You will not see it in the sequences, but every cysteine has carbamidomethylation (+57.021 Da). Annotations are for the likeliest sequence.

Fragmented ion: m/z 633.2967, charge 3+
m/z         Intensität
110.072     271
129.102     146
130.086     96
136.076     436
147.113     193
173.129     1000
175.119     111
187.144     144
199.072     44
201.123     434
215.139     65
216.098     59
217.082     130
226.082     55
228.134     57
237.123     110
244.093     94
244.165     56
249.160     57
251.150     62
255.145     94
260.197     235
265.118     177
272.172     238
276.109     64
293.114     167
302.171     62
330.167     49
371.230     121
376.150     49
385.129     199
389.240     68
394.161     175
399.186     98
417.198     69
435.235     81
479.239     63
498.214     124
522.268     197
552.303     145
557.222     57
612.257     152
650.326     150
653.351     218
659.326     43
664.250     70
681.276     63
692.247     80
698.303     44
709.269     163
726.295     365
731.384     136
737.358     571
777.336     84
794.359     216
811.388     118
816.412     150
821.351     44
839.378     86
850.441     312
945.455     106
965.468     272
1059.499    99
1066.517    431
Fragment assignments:
* 147.113 = y1
* 260.197 = y2
* 389.240 = y3
* 552.303 = y4
* 653.351 = y5
* 816.412 = y6
* 945.455 = y7
* 1059.499 = y8
* 385.129 = b3
* 498.214 = b4
* 612.257 = b5
* 726.295 = b6
* 839.378 = b7
* 129.102 = y1-H2O
* 130.086 = y1-NH3
* 371.230 = y3-H2O
* 709.269 = b6-NH3
* 698.303 = a6
* 811.388 = a7
* 376.150 = EYT-H2O internal
* 394.161 = EYT internal
* 479.239 = HLNN internal
* 557.222 = EYTY internal
* 110.072 = immonium H
* 136.076 = immonium Y
Proposed peptides:
1. SCHLNNLNEYTYEIK [almost certain]
Formula: C82H124N22O28S; Share of listed intensity explained: 38%; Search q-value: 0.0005

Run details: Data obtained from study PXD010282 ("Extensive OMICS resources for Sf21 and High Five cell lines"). The study covers Spodoptera frugiperda and Trichoplusia ni. Sample conditions: strain: Sf21; material: cells; extract: tryptic peptides, high pH reversed-phase prefractionated; method: MaxQuant Andromeda peak list, HCD FTMS. Proteolytic enzyme: trypsin. Fragment peaks have been charge-reduced to 1+ wherever their charge could be determined.